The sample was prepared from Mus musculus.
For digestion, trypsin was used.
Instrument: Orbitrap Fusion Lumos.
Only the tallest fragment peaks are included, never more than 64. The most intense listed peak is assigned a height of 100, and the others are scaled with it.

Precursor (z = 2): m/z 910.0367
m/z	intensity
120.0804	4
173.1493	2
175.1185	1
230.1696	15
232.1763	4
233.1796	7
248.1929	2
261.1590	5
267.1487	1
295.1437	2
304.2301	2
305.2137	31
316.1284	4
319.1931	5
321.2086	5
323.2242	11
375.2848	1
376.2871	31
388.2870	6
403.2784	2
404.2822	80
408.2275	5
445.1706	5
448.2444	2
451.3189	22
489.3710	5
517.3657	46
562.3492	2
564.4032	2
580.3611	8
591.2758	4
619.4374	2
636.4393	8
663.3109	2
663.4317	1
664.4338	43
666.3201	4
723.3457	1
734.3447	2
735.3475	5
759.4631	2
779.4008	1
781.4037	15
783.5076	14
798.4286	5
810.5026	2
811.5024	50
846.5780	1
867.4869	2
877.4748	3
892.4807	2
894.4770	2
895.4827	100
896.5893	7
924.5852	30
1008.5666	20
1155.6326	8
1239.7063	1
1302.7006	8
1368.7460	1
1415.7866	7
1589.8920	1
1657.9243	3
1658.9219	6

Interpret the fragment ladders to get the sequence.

For precursor m/z 910.0367 and charge 2+: neutral mass 1818.059 Da.

y-ion ladder, read starting at the C-terminus, from H2O plus a proton (19.018):
y1 451.3189: +432.3011 = K(+304.21)
y2 580.3611: +129.0422 = E
y? 798.4286: +218.0675 = tentatively A + M(+15.99), or M + S, order unknown
y? 895.4827: +97.0541 = P
y? 1008.5666: +113.0839 = L/I
y? 1155.6326: +147.0660 = F
y? 1302.7006: +147.0680 = F
y? 1415.7866: +113.0860 = L/I
What remains between the final y ion and the whole peptide (MH+)? 403.28 = V with the terminal +304.21

Reading the b ions from the N-terminus, with a proton (1.007) as the start:
b1 404.2822: +403.2749 = V with the terminal +304.21
b2 517.3657: +113.0835 = L/I
b3 664.4338: +147.0681 = F
b4 811.5024: +147.0686 = F
b5 924.5852: +113.0828 = L/I
b7 1239.7063: +315.1211 = tentatively E + W, order unknown
b8 1368.7460: +129.0397 = E
From the last b ion to the whole peptide (MH+, less water): 432.31 = K(+304.21)

Sequence with mass gaps: [TMTpro]-VLFFLP<218.0675>EK[TMTpro]. Leu and Ile weigh the same, so both are written L.

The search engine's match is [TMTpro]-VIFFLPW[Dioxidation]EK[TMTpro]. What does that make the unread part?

The gap of 218.0675 is W[Dioxidation], calculated 218.069.
Its calculated mass is 1818.058 Da, and the precursor gives 1818.059.

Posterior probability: 0.90
Fragment assignments: y1 = 451.32, y2 = 580.36, y3 = 798.43, y4 = 895.48, y4^2 = 448.24, y5 = 1008.57, y6 = 1155.63, y7 = 1302.70, y8 = 1415.79, b1 = 404.28, b2 = 517.37, b3 = 664.43, b4 = 811.50, b5 = 924.59, b7 = 1239.71, b8 = 1368.75, y2-H2O = 562.35, y3-NH3 = 781.40, y4-H2O = 877.47, a1 = 376.29, a2 = 489.37, a3 = 636.44, a4 = 783.51, a5 = 896.59, internal-IF = 261.16, internal-FF-CO = 267.15, internal-FF = 295.14, internal-PW[Dioxidation] = 316.13, internal-IFF = 408.23, internal-PW[Dioxidation]E = 445.17, immonium F = 120.08, intact tag = 305.21